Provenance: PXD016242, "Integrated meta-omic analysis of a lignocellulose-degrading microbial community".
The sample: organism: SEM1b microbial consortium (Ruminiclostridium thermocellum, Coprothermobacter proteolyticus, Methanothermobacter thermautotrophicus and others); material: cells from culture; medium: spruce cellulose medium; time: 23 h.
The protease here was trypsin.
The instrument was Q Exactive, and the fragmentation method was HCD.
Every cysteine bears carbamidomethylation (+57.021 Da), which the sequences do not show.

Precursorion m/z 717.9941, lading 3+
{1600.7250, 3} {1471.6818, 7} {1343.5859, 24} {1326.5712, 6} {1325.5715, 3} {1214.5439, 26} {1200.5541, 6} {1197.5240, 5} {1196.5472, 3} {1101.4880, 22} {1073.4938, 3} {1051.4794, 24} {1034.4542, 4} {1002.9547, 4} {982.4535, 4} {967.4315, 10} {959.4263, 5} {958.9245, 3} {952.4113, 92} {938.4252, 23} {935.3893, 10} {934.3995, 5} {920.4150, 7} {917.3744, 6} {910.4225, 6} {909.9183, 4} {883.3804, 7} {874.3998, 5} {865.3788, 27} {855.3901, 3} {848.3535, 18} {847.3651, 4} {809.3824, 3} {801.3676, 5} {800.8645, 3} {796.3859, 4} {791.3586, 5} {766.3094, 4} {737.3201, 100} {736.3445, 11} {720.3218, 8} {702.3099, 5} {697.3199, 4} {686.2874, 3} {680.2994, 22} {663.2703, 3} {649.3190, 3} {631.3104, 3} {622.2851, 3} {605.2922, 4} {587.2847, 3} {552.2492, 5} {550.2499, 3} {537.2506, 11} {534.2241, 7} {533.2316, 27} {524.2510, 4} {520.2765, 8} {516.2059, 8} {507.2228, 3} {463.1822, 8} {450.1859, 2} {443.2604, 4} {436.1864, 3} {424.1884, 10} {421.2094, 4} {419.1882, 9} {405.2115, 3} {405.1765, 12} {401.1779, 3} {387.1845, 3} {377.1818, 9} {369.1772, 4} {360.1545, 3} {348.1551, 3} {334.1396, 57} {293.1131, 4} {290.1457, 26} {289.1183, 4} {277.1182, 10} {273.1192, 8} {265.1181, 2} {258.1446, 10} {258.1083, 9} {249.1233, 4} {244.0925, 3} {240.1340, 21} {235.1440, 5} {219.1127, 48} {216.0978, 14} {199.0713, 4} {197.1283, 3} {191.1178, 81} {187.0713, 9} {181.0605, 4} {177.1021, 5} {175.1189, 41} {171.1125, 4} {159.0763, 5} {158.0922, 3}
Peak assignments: 158.0922 = y1-NH3 | 159.0763 = internal AD-CO | 175.1189 = y1 | 187.0713 = internal AD | 191.1178 = a2 | 216.0978 = internal SQ | 219.1127 = b2 | 240.1340 = internal EK-H2O | 244.0925 = internal NE | 249.1233 = internal FE-CO | 258.1083 = internal ADA | 258.1446 = internal EK | 265.1181 = internal EY-CO | 273.1192 = y2-NH3 | 277.1182 = internal FE | 290.1457 = y2 | 293.1131 = internal EY | 334.1396 = b3 | 348.1551 = internal AFE | 360.1545 = y6-H2O²⁺ | 369.1772 = internal EKE-H2O | 377.1818 = a4 | 387.1845 = internal EKE | 401.1779 = y3-H2O | 405.1765 = b4 | 405.2115 = internal FEK | 419.1882 = y3 | 421.2094 = internal KEY | 424.1884 = y7-H2O²⁺ | 463.1822 = internal DAFE | 516.2059 = y4-NH3 | 520.2765 = internal KEYV | 524.2510 = a5 | 533.2316 = y4 | 550.2499 = internal EKEY | 552.2492 = b5 | 663.2703 = b6-H2O | 680.2994 = y5 | 736.3445 = y12²⁺ | 737.3201 = y6 | 800.8645 = y13²⁺ | 801.3676 = b14-H2O²⁺ | 809.3824 = b7 | 847.3651 = y7-H2O | 848.3535 = y7-NH3 | 865.3788 = y7 | 874.3998 = y14²⁺ | 909.9183 = y15²⁺ | 910.4225 = y15²⁺+i | 920.4150 = b8-H2O | 934.3995 = y8-H2O | 935.3893 = y8-NH3 | 938.4252 = b8 | 952.4113 = y8 | 958.9245 = y16-NH3²⁺ | 959.4263 = y16-NH3²⁺+i | 967.4315 = y16²⁺ | 1002.9547 = y17²⁺ | 1034.4542 = y9-NH3 | 1051.4794 = y9 | 1073.4938 = a9 | 1101.4880 = b9 | 1197.5240 = y10-NH3 | 1200.5541 = b10 | 1214.5439 = y10 | 1325.5715 = y11-H2O | 1343.5859 = y11 | 1471.6818 = y12 | 1600.7250 = y13
Assignment: FADAFEKEYVSQGFNEDR - very strong, 99%
Modifications: none | Formula: C96H134N24O33 | Calculated monoisotopic mass: 2150.9545 Da | Matched intensity: 88% | Neutral mass: 2150.960 Da | Order not shown by the fragments: none